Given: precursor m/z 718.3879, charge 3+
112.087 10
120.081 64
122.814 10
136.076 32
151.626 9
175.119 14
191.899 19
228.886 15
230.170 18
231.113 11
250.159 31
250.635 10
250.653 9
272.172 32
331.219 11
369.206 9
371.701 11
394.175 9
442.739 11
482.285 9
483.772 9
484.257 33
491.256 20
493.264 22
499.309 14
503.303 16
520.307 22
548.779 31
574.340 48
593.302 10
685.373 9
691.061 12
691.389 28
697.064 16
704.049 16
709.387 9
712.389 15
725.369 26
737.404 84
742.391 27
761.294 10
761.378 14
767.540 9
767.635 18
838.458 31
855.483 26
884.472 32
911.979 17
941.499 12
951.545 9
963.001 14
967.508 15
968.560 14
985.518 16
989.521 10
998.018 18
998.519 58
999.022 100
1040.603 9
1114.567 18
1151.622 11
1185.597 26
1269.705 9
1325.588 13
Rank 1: [+229.1629]-TTAAYFTEAILNEARPR
Certainty: 99%
Elemental formula: C93[13C]4H154N25[15N]O29
Error: -2.8 ppm
Intensity explained: 54%
Bonds covered: 13 of 16
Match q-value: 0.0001
Protein's organism: Lacticaseibacillus rhamnosus
Precursor neutral mass: 2152.142 Da
Residues the ladder does not order: T2-A3, N12-E13, A14-R15
Explained peaks:
112.087 10 Imm-R-NH3
120.081 64 Imm-F
122.814 10 ?
136.076 32 Imm-Y
151.626 9 ?
175.119 14 y1
191.899 19 ?
228.886 15 ?
230.170 18 whole tag
231.113 11 ?
250.159 31 y4^2+
250.635 10 ?
250.653 9 ?
272.172 32 y2
331.219 11 b1
369.206 9 ?
371.701 11 y6^2+
394.175 9 ?
442.739 11 ?
482.285 9 y4-NH3
483.772 9 ?
484.257 33 ?
491.256 20 ?
493.264 22 ?
499.309 14 y4
503.303 16 b3
520.307 22 y9^2+
548.779 31 ?
574.340 48 b4
593.302 10 ?
685.373 9 ?
691.061 12 ?
691.389 28 ?
697.064 16 ?
704.049 16 ?
709.387 9 ?
712.389 15 prec-H2O^3+
725.369 26 y6-NH3
737.404 84 b5
742.391 27 y6
761.294 10 ?
761.378 14 ?
767.540 9 ?
767.635 18 ?
838.458 31 y7-NH3
855.483 26 y7
884.472 32 b6
911.979 17 y16^2+
941.499 12 b15^2+
951.545 9 y8-NH3
963.001 14 ?
967.508 15 b7-H2O
968.560 14 y8
985.518 16 b7
989.521 10 ?
998.018 18 ?
998.519 58 ?
999.022 100 ?
1040.603 9 ?
1114.567 18 b8
1151.622 11 y10-NH3
1185.597 26 b9
1269.705 9 y11
1325.588 13 ?

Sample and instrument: Origin (species): Lacticaseibacillus rhamnosus. Vesicles lysed in 8 M urea, reduced with DTT, alkylated with iodoacetamide, trypsin digested, C18 desalted, TMT 6-plex labelled and pooled; nano-LC on PepMap C18 50 cm, 180 min gradient, Orbitrap Exploris 480. Conditions of this sample: strain: BS-Pro-8 (KCTC 15876BP); material: bacterial vesicles (extracellular vesicles and cell-derived vesicles, pooled); method: TMT 6-plex, nano-LC C18, Orbitrap Exploris 480; tmt channels: extracellular vesicles and cell-derived vesicles. Digestion enzyme: trypsin. Fragmentation: HCD.